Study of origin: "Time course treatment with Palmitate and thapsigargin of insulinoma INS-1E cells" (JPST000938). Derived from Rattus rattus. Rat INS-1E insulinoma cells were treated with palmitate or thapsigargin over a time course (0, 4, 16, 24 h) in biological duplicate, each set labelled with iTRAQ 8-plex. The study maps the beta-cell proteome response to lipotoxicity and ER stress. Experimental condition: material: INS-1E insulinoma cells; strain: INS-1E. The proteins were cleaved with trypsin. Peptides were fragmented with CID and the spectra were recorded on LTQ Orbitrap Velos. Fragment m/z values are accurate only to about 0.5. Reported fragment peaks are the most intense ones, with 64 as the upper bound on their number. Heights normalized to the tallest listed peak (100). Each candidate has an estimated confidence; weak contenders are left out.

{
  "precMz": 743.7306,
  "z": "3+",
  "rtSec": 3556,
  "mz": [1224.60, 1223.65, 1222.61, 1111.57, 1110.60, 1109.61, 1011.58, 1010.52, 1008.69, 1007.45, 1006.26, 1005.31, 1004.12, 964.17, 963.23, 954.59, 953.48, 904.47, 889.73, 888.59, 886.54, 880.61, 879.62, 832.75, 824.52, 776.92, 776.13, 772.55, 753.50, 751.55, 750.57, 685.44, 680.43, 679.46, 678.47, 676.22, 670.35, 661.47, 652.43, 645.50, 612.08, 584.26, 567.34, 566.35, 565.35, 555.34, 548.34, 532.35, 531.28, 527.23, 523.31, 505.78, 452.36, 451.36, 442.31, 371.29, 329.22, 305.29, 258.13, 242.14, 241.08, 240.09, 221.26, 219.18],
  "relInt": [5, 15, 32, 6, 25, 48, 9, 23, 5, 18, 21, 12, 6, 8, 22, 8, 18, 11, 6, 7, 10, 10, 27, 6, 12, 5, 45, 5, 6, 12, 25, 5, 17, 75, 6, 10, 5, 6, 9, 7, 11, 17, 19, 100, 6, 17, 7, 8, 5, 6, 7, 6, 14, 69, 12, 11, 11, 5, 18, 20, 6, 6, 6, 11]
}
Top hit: [+304.2054]-W[+31.9898]ETAEGVLQEALDK[+304.2054], probable, 90%
Modified residues: an iTRAQ 8-plex tag on the N-terminus, dioxidation on W1 and an iTRAQ 8-plex tag on K14
Share of listed intensity explained: 67%
Cleavages seen: 13 of 13
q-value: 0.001
Neutral mass: 2228.170 Da
Residues the ladder does not order: none
Peak assignments: 451.36 y1; 452.36 y1 13C; 523.31 b1; 548.34 y2-H2O; 555.34 b7²⁺; 566.35 y2; 567.34 y2 13C; 612.08 b8²⁺; 652.43 b2; 661.47 y3-H2O; 676.22 b9²⁺; 679.46 y3; 680.43 y3 13C; 750.57 y4; 751.55 y4 13C; 753.50 b3; 776.13 b11²⁺; 824.52 b4; 879.62 y5; 880.61 y5 13C; 953.48 b5; 954.59 b5 13C; 1010.52 b6; 1011.58 b6 13C; 1109.61 b7; 1110.60 b7 13C; 1222.61 b8; 1223.65 b8 13C